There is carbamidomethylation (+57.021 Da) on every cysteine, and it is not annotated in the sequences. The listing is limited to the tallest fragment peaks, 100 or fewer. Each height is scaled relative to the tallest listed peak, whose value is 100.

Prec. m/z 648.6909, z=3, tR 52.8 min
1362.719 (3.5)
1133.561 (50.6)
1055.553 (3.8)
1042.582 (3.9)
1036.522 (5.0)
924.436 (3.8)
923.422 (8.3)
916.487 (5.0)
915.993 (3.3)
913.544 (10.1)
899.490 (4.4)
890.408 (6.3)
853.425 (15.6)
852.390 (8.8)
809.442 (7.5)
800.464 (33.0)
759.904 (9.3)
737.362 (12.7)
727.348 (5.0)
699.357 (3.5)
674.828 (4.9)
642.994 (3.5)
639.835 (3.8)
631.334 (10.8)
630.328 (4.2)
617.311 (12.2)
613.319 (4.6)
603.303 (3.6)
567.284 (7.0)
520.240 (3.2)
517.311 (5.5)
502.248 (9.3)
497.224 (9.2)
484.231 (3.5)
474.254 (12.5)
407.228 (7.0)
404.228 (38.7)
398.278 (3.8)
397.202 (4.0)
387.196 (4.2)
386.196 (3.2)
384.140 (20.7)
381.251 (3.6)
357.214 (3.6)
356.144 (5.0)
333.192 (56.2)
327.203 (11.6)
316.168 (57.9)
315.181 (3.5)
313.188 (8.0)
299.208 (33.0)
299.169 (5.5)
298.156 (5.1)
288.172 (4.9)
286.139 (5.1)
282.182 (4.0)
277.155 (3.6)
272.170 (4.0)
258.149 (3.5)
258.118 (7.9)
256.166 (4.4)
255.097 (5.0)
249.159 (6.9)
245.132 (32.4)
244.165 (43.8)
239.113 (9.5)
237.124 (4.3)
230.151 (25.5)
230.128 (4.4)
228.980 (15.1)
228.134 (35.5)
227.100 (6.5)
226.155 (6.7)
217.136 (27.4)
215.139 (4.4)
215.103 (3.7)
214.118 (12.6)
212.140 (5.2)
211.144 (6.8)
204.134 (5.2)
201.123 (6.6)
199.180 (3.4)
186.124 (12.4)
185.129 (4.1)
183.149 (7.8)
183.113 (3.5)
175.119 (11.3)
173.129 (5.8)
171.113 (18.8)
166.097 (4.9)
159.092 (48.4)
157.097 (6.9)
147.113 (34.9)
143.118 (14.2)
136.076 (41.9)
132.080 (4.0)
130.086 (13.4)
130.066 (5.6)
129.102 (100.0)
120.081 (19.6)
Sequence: LGGVVGVTKPLADSGWYPK (prob. 99%)
Precursor error: -0.4 ppm
Intensity explained: 47%
Observed mass: 1943.051 Da
Residues whose order the peaks leave open: G6-V7, S14-W16
Labelled peaks: 147.113 y1+ | 244.165 y2+ | 407.228 y3+ | 737.362 y6+ | 852.390 y7+ | 923.422 y8+ | 1036.522 y9+ | 1133.561 y10+ | 567.284 y10++ | 631.334 y11++ | 1362.719 y12+ | 759.904 y14++ | 809.442 y15++ | 915.993 y18++ | 171.113 b2+ | 228.134 b3+ | 327.203 b4+ | 899.490 b18++ | 129.102 y1-H2O+ | 130.086 y1-NH3+ | 226.155 y2-H2O+ | 143.118 a2+ | 299.208 a4+ | 214.118 internal-GGV | 256.166 internal-GVV | 282.182 internal-PLA | 313.188 internal-GGVV | 357.214 internal-VGVT | 136.076 imm(Y) | 159.092 imm(W) | 916.487 y18++ iso1

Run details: Sample conditions: organism: Metallosphaera javensis and Candidatus Micrarchaeota ARM-1; material: whole cells; treatment: co-culture with symbiont ARM-1. The digesting enzyme was trypsin. The instrument in this experiment was Orbitrap Exploris 480; ions were fragmented by HCD.